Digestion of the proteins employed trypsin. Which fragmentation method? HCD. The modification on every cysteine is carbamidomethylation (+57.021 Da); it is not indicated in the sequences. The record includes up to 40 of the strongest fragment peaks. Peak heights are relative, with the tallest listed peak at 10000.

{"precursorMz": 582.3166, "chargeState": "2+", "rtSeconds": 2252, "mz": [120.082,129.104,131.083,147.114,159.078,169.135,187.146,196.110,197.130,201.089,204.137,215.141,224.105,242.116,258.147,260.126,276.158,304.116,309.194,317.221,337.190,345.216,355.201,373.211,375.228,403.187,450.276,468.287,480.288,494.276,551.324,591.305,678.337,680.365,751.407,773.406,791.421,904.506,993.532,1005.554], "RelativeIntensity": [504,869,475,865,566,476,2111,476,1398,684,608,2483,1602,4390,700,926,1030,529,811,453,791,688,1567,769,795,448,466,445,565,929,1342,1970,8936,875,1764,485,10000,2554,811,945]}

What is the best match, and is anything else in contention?
GTTLLSSEVQ[+0.9840]K - secure

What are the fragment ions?
y1-H2O+ at 129.104; a2+ at 131.083; y1+ at 147.114; b2+ at 159.078; internal TL-CO at 187.146; internal TL-H2O at 197.130; internal TL at 215.141; b3-H2O+ at 242.116; y2-H2O+ at 258.147; b3+ at 260.126; y2+ at 276.158; internal SSE at 304.116; a4+ at 345.216; b4-H2O+ at 355.201; b4+ at 373.211; y3+ at 375.228; internal SSEV at 403.187; b5-H2O+ at 468.287; y9-H2O++ at 494.276; y5+ at 591.305; y6+ at 678.337; y7-H2O+ at 773.406; y7+ at 791.421; y8+ at 904.506; y9+ at 1005.554

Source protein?
Cytoplasmic dynein 2 heavy chain 1 (DYNC2H1, Q8NCM8), residues 4103 to 4113.

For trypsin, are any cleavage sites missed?
The peptide contains none.

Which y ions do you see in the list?
y1, y2, y3, y5, y6, y7, y8 and y9.